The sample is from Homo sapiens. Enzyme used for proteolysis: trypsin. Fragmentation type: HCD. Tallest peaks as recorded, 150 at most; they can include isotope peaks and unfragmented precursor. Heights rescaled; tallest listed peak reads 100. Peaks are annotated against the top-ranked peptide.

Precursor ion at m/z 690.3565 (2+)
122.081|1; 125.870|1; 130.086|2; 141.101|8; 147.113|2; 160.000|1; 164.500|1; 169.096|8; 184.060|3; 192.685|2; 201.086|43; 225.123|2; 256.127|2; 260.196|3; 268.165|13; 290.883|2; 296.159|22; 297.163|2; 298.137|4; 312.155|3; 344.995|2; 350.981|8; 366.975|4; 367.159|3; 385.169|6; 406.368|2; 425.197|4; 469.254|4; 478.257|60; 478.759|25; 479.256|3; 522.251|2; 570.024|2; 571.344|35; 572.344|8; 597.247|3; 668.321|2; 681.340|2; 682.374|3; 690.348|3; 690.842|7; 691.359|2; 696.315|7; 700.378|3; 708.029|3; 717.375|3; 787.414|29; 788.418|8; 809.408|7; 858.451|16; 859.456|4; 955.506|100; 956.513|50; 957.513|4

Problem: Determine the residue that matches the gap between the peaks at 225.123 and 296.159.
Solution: They sit 71.036 apart, and that matches alanine (A) (residue mass 71.037).

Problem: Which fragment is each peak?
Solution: 147.113 -> y1, 260.196 -> y2, 571.344 -> y5, 700.378 -> y6, 787.414 -> y7, 858.451 -> y8, 955.506 -> y9, 478.257 -> y9^2, 225.123 -> b2, 296.159 -> b3, 425.197 -> b4, 522.251 -> b5, 130.086 -> y1-17, 682.374 -> y6-18, 469.254 -> y9-18^2, 268.165 -> a3, 681.340 -> precursor-18^2, 141.101 -> PA-28 internal, 169.096 -> PA internal, 201.086 -> AE internal, 256.127 -> PAS internal, 298.137 -> AEP internal, 312.155 -> PDV internal, 385.169 -> EPAS internal, 597.247 -> PASEPD internal, 297.163 -> b3 iso1, 478.759 -> y9^2 iso1, 479.256 -> y9^2 iso2, 572.344 -> y5 iso1, 788.418 -> y7 iso1, 859.456 -> y8 iso1, 956.513 -> y9 iso1, 957.513 -> y9 iso2

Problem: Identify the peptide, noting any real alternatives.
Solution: [Gln->pyro-Glu]-QLAEPASEPDVLK 99%